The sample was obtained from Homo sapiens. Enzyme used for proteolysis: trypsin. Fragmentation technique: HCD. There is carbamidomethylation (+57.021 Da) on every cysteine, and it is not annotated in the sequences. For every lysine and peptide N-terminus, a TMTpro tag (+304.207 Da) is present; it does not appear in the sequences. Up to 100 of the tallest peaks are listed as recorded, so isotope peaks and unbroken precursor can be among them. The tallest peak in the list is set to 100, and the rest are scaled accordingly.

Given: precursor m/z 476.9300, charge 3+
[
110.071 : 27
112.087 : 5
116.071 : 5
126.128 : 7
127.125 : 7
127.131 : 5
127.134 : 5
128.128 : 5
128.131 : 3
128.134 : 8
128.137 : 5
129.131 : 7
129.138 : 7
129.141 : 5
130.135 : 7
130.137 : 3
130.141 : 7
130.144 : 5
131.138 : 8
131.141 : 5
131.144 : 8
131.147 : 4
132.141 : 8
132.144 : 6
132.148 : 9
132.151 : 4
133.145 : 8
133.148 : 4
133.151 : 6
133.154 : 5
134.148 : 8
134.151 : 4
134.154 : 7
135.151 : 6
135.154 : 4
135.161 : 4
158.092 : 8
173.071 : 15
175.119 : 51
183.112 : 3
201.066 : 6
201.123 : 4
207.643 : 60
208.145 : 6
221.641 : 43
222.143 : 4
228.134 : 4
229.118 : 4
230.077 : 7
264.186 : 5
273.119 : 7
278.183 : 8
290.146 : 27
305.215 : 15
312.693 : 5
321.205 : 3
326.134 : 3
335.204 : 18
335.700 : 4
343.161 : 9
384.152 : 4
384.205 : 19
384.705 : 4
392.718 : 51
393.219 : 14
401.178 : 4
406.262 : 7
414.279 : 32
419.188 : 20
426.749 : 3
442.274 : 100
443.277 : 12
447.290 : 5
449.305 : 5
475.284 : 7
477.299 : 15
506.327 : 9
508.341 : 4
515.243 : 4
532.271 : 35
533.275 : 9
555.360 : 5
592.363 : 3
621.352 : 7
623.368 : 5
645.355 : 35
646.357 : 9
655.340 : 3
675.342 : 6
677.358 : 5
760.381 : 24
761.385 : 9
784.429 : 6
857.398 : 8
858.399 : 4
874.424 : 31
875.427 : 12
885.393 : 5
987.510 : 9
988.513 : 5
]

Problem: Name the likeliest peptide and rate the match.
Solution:
- HLNDLLEDR	0.99

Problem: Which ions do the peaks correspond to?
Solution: 175.119 y1 +R, 290.146 y2 +D, 419.188 y3 +E, 532.271 y4 +L, 645.355 y5 +L, 760.381 y6 +D, 874.424 y7 +N, 987.510 y8 +L, 442.274 b1 +H, 221.641 b1 2+, 555.360 b2 +L, 278.183 b2 2+, 335.204 b3 2+ +N, 784.429 b4 +D, 392.718 b4 2+, 158.092 y1-NH3, 273.119 y2-NH3, 401.178 y3-H2O, 515.243 y4-NH3, 857.398 y7-NH3, 384.205 b4-NH3 2+, 414.279 a1, 201.123 internal DL-CO, 228.134 internal LN, 229.118 internal DL, 230.077 internal ND, 343.161 internal LND, 110.071 immonium H, 112.087 immonium R-NH3, 305.215 intact tag, 126.128 reporter ion, 127.125 reporter ion, 127.131 reporter ion, 127.134 reporter ion, 128.128 reporter ion, 128.131 reporter ion, 128.134 reporter ion, 128.137 reporter ion, 129.131 reporter ion, 129.138 reporter ion, 129.141 reporter ion, 130.135 reporter ion, 130.137 reporter ion, 130.141 reporter ion, 130.144 reporter ion, 131.138 reporter ion, 131.141 reporter ion, 131.144 reporter ion, 131.147 reporter ion, 132.141 reporter ion, 132.144 reporter ion, 132.148 reporter ion, 132.151 reporter ion, 133.145 reporter ion, 133.148 reporter ion, 133.151 reporter ion, 133.154 reporter ion, 134.148 reporter ion, 134.151 reporter ion, 134.154 reporter ion, 135.151 reporter ion, 135.154 reporter ion, 135.161 reporter ion, 222.143 b1 2+ M+1, 384.705 b4-NH3 2+ M+1, 393.219 b4 2+ M+1, 443.277 b1 M+1, 533.275 y4 M+1, 646.357 y5 M+1, 761.385 y6 M+1, 858.399 y7-NH3 M+1, 875.427 y7 M+1, 988.513 y8 M+1

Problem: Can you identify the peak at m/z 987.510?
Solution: m/z 987.510 is y8: the last 8 residues (LNDLLEDR), charge 1+.

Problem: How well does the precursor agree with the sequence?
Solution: The calculated m/z comes out at 476.9304, for an error of -0.8 ppm.

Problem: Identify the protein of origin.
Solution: Chromosome-associated kinesin KIF4A (KIF4A, O95239), residues 763 to 771; number of other genes with the same peptide: 1.

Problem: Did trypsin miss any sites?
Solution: Count: 0.